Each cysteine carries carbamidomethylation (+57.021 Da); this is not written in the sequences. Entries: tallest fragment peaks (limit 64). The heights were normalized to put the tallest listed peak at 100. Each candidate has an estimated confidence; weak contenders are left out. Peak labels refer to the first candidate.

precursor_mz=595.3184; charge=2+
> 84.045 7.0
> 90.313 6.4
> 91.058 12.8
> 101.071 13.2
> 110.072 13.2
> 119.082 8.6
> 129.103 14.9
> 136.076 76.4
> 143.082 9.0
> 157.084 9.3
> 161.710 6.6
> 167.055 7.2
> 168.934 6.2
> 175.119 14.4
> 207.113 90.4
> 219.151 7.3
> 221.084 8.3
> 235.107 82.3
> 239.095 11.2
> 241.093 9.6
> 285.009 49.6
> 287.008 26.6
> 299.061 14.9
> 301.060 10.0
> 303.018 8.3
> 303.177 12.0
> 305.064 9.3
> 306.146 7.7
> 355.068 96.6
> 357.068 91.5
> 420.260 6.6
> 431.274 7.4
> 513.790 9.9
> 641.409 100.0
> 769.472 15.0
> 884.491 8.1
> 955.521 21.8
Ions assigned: 84.045 Q-NH3 immonium, 101.071 Q immonium, 136.076 Y immonium, 143.082 internal-AA, 175.119 y1, 207.113 a2, 235.107 b2, 303.177 y3, 306.146 b3, 431.274 y4, 513.790 y10++, 641.409 y6, 769.472 y7, 884.491 y8, 955.521 y9
Top candidate: YAADQPLKGAR
Match probability: 0.99
Modified residues: none
Formula: C52H84N16O16
Precursor mass error: -2.4 ppm
Explained intensity: 52%
Bonds covered: 8 of 10
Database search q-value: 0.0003
Taxon: Verticillium dahliae

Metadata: Biological source: Verticillium dahliae JR2. Conditions of this sample: strain: JR2; material: mycelium; medium: potato dextrose medium; time: 5 days growth; extract: GFP-Trap pull-down eluate. enzyme=trypsin. These spectra were measured on Q Exactive HF. These are deconvoluted peaks, so an ion of higher charge, the precursor included, can appear at its 1+ m/z.